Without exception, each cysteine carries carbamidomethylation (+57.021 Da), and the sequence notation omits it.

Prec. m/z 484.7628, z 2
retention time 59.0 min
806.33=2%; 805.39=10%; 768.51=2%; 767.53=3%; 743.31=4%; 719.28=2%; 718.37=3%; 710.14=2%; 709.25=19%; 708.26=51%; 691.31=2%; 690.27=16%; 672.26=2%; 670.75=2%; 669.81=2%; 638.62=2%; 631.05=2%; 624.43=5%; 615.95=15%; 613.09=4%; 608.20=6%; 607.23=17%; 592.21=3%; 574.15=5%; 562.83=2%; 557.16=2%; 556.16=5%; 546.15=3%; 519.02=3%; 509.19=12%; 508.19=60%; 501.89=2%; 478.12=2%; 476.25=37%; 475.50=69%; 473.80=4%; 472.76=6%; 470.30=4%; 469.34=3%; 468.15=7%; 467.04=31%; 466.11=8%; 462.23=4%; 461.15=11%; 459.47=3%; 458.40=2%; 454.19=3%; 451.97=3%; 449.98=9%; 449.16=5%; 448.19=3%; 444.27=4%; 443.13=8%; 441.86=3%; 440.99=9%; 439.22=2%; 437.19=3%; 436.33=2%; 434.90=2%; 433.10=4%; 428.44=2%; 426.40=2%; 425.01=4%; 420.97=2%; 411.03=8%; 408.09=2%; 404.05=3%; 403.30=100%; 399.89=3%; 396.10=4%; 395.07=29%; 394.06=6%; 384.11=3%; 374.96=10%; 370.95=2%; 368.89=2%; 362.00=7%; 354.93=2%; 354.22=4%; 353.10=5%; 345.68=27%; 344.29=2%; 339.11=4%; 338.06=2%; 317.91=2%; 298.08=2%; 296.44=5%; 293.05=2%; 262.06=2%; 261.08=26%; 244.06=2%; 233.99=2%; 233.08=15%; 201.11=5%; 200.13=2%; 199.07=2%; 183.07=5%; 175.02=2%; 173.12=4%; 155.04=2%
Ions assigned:
403.30: y7(2+)
475.50: precursor-H2O(2+)
508.19: y4
708.26: y6
395.07: y3
345.68: y6-H2O(2+)
261.08: b2
709.25: y6 M+1
607.23: y5
690.27: y6-H2O
233.08: a2
509.19: y4 M+1
461.15: b4
805.39: y7
443.13: b4-H2O
362.00: b3
608.20: y5 M+1
574.15: b5
462.23: b4 M+1
396.10: y3 M+1
338.06: y2
806.33: y7 M+1
Shortlist:
#1 YPTVLGYR	99%
Modifications: none
Theoretical neutral mass: 967.5127 Da
Error: -1.7 ppm
Matched intensity: 60%

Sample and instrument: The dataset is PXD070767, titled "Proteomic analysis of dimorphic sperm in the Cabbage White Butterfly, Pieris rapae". The sample was prepared from Pieris rapae rapae. The peptides come from proteins digested with trypsin. Fragmentation: CID; instrument: Orbitrap Fusion Lumos. MS2 resolution: low (0.5 m/z tolerance).